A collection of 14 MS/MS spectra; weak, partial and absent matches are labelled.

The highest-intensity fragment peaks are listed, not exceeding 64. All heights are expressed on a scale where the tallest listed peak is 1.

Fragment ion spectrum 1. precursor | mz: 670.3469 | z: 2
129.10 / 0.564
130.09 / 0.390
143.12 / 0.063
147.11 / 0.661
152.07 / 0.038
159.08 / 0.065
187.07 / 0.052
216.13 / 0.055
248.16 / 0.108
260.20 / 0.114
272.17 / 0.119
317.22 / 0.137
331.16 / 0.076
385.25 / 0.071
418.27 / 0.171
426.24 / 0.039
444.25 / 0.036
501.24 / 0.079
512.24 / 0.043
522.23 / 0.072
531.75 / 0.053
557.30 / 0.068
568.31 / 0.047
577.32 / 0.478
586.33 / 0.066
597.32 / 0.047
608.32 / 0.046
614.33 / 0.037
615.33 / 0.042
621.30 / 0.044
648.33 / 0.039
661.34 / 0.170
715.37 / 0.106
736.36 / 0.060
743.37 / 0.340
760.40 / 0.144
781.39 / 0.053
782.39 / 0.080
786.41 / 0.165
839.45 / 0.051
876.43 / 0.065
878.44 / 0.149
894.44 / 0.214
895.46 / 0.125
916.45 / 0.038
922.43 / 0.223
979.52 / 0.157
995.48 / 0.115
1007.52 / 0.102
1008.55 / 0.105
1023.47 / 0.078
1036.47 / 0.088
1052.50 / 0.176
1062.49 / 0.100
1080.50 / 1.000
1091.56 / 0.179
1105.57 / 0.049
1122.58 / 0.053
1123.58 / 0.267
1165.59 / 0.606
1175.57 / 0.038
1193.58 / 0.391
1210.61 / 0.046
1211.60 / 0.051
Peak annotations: {"y1+": 147.11, "y2+": 260.20, "y10+": 1211.60, "b3+": 331.16, "b4+": 444.25, "b9+": 1080.50, "b10+": 1193.58, "y1-H2O+": 129.10, "y1-NH3+": 130.09, "y7-H2O+": 878.44, "b4-H2O+": 426.24, "b9-H2O+": 1062.49, "b9-H2O++": 531.75, "b10-H2O+": 1175.57, "a2+": 216.13, "a9+": 1052.50, "a10+": 1165.59, "p-H2O++": 661.34}
Best match: KDSILIS[Phospho]N[Deamidated]QIK [55%] / KDSILIS[Phospho]NQ[Deamidated]IK [25%] / KDSILIS[Phospho]NQIK isolated at M+1 [20%]

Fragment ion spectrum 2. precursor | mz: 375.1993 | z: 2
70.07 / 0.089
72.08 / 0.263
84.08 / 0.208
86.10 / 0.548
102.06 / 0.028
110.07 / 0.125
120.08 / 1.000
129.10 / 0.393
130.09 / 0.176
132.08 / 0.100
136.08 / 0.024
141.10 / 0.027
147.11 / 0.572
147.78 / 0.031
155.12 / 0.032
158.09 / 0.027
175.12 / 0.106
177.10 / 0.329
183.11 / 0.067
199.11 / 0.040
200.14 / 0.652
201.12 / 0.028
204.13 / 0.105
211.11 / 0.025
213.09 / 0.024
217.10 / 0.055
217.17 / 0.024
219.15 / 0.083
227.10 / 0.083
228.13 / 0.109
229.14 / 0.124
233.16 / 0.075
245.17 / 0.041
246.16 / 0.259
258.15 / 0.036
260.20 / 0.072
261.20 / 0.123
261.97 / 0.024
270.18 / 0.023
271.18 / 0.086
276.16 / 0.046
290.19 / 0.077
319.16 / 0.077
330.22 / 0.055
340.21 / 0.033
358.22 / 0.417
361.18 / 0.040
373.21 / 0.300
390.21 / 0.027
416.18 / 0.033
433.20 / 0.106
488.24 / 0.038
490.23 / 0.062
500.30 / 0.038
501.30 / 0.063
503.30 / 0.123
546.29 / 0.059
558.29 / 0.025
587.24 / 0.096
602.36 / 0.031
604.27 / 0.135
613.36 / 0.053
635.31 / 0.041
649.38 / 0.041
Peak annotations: {"y4+": 373.21, "y5+": 488.24, "y6+": 635.31, "b4+": 433.20, "b5+": 546.29, "b4-NH3+": 416.18, "a2+": 233.16, "internal-GLS": 258.15, "imm. P": 70.07, "imm. L/I": 86.10, "imm. F": 120.08}
Best match: LFN[Deamidated]GLSP isolated at M+1 [99%]

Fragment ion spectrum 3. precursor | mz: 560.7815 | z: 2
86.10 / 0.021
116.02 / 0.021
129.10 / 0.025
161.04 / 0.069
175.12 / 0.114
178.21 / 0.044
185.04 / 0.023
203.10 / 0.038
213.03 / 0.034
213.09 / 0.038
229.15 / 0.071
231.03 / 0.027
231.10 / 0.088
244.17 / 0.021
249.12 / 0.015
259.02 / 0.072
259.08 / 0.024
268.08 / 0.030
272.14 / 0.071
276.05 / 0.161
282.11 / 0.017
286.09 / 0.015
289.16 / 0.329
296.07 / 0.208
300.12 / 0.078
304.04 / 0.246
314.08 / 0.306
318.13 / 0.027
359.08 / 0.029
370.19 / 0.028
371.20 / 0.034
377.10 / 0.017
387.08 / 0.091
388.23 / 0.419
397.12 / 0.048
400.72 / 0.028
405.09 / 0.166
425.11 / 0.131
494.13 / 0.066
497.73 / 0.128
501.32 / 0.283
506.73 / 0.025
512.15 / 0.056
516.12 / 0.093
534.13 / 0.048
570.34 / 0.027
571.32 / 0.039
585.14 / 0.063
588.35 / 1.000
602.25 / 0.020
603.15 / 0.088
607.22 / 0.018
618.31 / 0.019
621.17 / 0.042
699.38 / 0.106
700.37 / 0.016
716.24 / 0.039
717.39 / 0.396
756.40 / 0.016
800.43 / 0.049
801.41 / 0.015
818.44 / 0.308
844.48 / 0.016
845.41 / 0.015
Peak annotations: {"y1+": 175.12, "y2+": 289.16, "y3+": 388.23, "y4+": 501.32, "y2-NH3+": 272.14, "y3-NH3+": 371.20, "b5-H2O+": 602.25, "a2+": 249.12, "imm. L/I": 86.10}
Best match: [Acetyl]-FSIDN[Deamidated]LVNR [90%]

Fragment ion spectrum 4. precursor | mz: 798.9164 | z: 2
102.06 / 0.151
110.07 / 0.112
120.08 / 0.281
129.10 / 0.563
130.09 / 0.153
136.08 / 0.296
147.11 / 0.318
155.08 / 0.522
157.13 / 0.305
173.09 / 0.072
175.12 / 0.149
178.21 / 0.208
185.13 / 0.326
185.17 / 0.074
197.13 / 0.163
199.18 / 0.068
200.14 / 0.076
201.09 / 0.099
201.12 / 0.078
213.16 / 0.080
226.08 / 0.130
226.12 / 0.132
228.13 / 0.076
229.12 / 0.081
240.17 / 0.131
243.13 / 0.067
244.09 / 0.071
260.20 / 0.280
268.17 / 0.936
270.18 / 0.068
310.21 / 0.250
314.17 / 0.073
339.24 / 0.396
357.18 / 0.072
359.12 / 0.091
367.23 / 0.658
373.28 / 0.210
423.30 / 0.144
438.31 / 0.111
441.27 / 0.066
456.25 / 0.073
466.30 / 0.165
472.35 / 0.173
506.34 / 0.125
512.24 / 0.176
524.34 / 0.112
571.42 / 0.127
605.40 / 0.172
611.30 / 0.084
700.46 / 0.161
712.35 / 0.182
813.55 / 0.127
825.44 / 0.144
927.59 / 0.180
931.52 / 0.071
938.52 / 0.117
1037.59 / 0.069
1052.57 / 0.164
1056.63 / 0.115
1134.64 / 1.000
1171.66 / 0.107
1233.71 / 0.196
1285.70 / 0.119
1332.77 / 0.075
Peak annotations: none
Best match: no peptide assigned

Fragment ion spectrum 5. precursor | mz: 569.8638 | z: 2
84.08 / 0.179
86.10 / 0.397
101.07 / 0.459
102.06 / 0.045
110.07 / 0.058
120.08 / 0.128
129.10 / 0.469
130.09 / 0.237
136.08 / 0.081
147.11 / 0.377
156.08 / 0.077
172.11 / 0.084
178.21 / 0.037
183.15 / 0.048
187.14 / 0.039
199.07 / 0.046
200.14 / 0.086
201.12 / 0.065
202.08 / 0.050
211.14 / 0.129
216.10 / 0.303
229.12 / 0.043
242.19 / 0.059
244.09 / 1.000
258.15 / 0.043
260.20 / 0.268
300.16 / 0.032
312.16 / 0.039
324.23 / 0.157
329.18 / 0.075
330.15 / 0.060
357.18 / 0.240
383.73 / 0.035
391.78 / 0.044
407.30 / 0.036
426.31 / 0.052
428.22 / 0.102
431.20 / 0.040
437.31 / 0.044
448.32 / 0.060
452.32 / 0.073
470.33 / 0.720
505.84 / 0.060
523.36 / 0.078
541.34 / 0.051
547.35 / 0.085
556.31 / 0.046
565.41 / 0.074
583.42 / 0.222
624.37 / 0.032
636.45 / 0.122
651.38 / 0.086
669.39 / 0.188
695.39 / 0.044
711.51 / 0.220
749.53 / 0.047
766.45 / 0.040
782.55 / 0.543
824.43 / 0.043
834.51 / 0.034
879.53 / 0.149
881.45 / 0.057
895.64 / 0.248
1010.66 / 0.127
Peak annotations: none
Best match: unknown

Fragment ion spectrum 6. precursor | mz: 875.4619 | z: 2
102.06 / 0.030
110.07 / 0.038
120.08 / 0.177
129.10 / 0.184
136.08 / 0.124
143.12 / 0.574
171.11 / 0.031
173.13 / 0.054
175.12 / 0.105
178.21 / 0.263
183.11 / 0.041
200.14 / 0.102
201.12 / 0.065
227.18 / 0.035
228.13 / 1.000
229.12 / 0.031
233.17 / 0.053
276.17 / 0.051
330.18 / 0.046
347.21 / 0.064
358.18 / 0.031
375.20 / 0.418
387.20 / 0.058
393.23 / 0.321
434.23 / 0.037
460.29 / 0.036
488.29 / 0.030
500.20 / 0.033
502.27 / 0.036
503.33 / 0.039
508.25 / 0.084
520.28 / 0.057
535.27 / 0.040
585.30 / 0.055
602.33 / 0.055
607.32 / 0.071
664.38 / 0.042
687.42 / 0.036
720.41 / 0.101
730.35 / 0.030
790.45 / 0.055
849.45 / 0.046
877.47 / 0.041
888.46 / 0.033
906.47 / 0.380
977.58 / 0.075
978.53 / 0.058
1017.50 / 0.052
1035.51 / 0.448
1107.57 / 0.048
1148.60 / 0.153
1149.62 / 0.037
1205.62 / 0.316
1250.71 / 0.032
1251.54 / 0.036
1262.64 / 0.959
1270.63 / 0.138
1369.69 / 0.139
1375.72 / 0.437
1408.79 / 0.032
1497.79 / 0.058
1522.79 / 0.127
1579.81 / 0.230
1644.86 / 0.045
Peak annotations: none
Best match: unidentified

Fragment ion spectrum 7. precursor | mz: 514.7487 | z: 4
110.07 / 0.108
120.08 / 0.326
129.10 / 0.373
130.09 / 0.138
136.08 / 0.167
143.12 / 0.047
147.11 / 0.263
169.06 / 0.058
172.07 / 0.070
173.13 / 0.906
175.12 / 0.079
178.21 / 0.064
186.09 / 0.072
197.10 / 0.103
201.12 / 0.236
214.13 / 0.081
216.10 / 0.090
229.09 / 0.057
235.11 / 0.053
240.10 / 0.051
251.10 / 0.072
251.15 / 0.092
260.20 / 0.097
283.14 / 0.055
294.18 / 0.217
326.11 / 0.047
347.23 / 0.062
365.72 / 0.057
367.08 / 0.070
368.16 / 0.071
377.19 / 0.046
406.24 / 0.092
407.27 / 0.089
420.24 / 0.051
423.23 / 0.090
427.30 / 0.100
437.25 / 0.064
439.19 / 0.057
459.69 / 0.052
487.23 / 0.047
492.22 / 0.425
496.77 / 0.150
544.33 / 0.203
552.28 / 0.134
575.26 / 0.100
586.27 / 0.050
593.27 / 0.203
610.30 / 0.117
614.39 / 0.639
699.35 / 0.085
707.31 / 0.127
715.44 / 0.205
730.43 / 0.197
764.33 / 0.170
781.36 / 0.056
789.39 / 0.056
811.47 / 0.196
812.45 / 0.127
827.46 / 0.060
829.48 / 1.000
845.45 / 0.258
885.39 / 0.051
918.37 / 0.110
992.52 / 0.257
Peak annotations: {"y1+": 147.11, "y2+": 294.18, "y3+": 407.27, "y4+": 544.33, "y6+": 730.43, "y6++": 365.72, "y7+": 845.45, "y7++": 423.23, "y8+": 992.52, "y8++": 496.77, "b2+": 214.13, "b3+": 377.19, "b4+": 492.22, "b5+": 593.27, "b6+": 707.31, "b7+": 764.33, "y1-H2O+": 129.10, "y1-NH3+": 130.09, "y9-NH3++": 552.28, "b2-NH3+": 197.10, "b5-H2O+": 575.26, "b9-NH3+": 918.37, "b9-NH3++": 459.69, "internal-NG": 172.07, "internal-GQ": 186.09, "internal-TN": 216.10, "internal-GNG": 229.09, "internal-HI": 251.15, "internal-SVHI": 437.25, "internal-DSVH": 439.19, "imm. H": 110.07, "imm. F": 120.08, "imm. Y": 136.08}
Best match: GRYDTNGNGQFDSVHIFK isolated at M+1 [85%]

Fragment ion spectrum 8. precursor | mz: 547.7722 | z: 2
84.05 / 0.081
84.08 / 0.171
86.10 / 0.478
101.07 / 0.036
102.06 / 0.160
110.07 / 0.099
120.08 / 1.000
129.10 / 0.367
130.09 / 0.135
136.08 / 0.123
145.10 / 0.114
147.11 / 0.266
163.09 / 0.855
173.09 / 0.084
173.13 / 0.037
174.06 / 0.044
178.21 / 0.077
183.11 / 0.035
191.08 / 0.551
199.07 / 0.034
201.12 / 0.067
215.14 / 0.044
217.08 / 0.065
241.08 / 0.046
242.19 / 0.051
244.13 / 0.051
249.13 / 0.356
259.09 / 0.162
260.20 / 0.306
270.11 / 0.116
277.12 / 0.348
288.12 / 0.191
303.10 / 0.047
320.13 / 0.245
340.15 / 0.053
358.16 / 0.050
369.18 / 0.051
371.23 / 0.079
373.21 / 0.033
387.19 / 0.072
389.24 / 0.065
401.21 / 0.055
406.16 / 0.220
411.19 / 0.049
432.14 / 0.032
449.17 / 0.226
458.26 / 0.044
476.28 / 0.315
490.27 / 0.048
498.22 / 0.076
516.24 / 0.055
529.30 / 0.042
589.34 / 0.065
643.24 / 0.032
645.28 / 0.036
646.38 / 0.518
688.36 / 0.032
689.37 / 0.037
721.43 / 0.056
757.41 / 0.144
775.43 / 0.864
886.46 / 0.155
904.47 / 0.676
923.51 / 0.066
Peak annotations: {"y1+": 147.11, "y3+": 389.24, "y5+": 646.38, "y6+": 775.43, "b2+": 320.13, "b3+": 449.17, "y1-H2O+": 129.10, "y1-NH3+": 130.09, "y6-H2O+": 757.41, "b2-NH3+": 303.10, "b3-NH3+": 432.14, "internal-EKE-H2O": 369.18, "internal-EKE": 387.19, "imm. E-H2O": 84.05, "imm. K-NH3": 84.08, "imm. E": 102.06, "imm. Y": 136.08}
Best match: [Acetyl]-NYEKENKK [90%]

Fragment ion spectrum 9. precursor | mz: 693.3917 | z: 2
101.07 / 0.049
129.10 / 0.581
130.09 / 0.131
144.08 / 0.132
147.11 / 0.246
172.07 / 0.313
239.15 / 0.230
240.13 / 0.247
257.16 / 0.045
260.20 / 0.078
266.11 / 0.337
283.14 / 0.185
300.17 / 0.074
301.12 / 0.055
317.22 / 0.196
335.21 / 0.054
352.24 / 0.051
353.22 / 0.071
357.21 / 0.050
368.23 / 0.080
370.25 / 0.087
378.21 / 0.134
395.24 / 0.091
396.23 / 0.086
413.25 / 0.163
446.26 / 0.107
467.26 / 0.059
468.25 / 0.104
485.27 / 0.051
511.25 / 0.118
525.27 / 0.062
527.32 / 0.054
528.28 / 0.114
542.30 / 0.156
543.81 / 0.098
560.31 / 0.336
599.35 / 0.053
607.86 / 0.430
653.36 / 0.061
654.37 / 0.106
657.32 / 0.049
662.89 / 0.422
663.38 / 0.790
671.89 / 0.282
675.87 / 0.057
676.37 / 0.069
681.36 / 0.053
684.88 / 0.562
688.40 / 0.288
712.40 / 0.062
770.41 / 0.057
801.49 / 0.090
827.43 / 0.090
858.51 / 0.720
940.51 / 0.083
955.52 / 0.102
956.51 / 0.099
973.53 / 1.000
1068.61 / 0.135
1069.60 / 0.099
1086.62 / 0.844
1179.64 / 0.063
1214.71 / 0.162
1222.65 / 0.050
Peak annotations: {"y1+": 147.11, "y2+": 260.20, "y3+": 317.22, "y4+": 446.26, "y5+": 560.31, "y6+": 688.40, "y7+": 801.49, "y8+": 858.51, "y9+": 973.53, "y10+": 1086.62, "y10++": 543.81, "y11+": 1214.71, "y11++": 607.86, "b8+": 940.51, "y1-H2O+": 129.10, "y1-NH3+": 130.09, "y5-H2O+": 542.30, "y9-H2O+": 955.52, "y9-NH3+": 956.51, "y10-H2O+": 1068.61, "y10-NH3+": 1069.60, "y11-NH3++": 599.35, "p-NH3++": 684.88, "internal-NEG": 301.12, "internal-KLD": 357.21, "internal-GLKN": 413.25, "internal-LKNE": 485.27}
Best match: [Acetyl]-Q[Deamidated]KLDGLKNEGLK [90%]

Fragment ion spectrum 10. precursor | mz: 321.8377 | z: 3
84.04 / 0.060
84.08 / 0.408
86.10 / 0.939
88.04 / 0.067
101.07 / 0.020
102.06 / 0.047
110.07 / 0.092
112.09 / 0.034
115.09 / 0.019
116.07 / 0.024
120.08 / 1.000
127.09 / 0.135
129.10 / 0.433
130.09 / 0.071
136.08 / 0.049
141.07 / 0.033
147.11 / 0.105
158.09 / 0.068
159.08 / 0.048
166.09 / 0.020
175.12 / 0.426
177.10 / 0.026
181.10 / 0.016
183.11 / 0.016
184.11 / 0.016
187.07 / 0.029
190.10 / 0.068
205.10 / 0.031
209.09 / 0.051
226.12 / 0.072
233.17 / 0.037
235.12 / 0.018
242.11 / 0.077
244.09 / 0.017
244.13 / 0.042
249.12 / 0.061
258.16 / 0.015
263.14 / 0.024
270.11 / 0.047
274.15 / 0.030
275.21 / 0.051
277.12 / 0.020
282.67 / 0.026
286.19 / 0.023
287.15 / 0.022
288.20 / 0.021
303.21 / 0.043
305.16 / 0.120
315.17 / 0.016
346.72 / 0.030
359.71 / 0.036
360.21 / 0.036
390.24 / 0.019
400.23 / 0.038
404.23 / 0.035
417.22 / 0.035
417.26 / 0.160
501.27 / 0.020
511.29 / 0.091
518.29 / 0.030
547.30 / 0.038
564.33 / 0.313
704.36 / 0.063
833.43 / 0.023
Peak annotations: {"y1+": 147.11, "y3+": 417.26, "y4+": 564.33, "y4++": 282.67, "y5++": 346.72, "y6++": 404.23, "y1-H2O+": 129.10, "y1-NH3+": 130.09, "y2-NH3+": 244.13, "y3-NH3+": 400.23, "y4-NH3+": 547.30, "y4-NH3++": 274.15, "a2+": 244.09, "imm. K-NH3": 84.08, "imm. R-NH3": 112.09, "imm. F": 120.08}
Best match: [Acetyl]-NN[Deamidated]KFRNK [95%]

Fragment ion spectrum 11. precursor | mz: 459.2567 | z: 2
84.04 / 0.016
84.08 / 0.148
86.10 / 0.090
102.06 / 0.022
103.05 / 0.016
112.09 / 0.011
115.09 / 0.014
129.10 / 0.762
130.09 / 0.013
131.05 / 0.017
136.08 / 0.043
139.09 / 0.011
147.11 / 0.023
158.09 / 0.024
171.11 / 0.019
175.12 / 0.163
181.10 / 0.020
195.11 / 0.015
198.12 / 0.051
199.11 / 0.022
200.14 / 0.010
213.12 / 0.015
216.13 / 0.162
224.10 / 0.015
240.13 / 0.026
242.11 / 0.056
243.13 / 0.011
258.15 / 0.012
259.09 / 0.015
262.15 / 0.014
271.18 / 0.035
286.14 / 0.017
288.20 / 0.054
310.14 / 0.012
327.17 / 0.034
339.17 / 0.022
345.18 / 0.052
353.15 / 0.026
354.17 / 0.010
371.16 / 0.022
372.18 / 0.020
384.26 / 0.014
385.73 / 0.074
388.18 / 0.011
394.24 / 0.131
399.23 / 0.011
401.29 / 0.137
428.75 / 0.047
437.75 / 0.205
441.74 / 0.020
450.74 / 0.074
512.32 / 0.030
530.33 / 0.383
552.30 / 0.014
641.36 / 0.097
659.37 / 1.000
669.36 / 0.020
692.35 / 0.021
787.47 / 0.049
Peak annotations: {"y1+": 175.12, "y2+": 288.20, "y3+": 401.29, "y4+": 530.33, "y5+": 659.37, "y6+": 787.47, "y6++": 394.24, "b2+": 258.15, "y1-NH3+": 158.09, "y2-NH3+": 271.18, "y3-NH3+": 384.26, "y4-H2O+": 512.32, "y5-H2O+": 641.36, "y6-NH3++": 385.73, "b2-H2O+": 240.13, "a1+": 102.06, "internal-EL": 243.13, "internal-EE": 259.09, "internal-EEL-H2O": 354.17, "internal-EEL": 372.18, "imm. E-H2O": 84.04, "imm. K-NH3": 84.08, "imm. L/I": 86.10, "imm. R-NH3": 112.09}
Best match: [Acetyl]-SKEELLR isolated at M+1 [90%]

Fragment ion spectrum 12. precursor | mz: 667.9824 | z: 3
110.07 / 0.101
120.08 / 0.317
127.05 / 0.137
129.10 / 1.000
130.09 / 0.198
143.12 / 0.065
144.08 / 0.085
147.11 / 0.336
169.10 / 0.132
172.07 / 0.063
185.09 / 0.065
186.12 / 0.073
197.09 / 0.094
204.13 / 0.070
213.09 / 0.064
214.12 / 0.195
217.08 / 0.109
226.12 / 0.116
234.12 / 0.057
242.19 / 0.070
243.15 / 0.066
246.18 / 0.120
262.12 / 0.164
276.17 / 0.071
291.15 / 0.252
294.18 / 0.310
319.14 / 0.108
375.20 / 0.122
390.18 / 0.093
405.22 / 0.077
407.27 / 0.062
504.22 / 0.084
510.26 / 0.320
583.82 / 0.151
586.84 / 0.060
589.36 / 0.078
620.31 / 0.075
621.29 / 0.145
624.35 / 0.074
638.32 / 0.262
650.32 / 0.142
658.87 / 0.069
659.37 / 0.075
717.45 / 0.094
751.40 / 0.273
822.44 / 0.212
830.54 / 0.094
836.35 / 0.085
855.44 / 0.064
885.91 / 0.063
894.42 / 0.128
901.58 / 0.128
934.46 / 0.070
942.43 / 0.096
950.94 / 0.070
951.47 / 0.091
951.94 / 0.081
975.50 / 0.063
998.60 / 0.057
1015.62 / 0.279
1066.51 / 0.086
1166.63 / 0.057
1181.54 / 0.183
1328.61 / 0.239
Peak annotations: none
Best match: unidentified

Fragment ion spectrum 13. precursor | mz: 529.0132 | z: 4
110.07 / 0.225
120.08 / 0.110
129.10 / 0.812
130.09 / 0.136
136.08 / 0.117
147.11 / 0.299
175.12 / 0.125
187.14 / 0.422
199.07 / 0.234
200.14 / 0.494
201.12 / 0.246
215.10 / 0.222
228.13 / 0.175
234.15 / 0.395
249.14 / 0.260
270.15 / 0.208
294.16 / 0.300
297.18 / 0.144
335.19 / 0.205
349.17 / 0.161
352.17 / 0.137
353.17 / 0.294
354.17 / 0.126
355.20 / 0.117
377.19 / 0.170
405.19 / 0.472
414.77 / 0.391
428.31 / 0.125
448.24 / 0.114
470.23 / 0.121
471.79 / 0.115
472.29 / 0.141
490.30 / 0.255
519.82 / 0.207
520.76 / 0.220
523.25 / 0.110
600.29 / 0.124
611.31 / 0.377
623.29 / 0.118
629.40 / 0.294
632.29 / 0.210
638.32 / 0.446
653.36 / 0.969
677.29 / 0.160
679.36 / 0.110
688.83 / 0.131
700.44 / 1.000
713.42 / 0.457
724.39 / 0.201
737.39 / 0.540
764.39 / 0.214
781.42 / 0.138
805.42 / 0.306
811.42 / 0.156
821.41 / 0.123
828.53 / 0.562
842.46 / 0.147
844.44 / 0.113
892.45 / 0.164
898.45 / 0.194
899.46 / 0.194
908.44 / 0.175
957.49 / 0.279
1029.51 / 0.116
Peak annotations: none
Best match: unidentified

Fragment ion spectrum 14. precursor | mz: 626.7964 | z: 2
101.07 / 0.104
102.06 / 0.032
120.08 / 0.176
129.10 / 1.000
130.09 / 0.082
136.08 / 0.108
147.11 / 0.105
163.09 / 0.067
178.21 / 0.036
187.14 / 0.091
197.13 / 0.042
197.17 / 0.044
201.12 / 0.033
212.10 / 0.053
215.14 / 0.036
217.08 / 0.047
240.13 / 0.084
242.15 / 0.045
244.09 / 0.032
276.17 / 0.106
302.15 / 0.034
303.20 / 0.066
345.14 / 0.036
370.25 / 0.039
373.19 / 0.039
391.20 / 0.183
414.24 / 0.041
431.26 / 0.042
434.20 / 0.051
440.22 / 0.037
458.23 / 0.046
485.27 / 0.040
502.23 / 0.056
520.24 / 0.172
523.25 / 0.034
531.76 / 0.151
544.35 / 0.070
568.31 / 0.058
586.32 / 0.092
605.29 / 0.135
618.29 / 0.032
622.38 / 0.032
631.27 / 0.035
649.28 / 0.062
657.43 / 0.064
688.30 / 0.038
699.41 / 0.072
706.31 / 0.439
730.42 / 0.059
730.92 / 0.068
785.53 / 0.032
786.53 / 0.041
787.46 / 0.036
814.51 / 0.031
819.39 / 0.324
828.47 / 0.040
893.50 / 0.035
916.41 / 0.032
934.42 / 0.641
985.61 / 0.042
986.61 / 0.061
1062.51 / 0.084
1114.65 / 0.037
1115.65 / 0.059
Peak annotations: none
Best match: not identified

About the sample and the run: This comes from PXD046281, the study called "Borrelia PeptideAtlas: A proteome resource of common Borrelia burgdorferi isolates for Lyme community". The sample was obtained from Borreliella burgdorferi. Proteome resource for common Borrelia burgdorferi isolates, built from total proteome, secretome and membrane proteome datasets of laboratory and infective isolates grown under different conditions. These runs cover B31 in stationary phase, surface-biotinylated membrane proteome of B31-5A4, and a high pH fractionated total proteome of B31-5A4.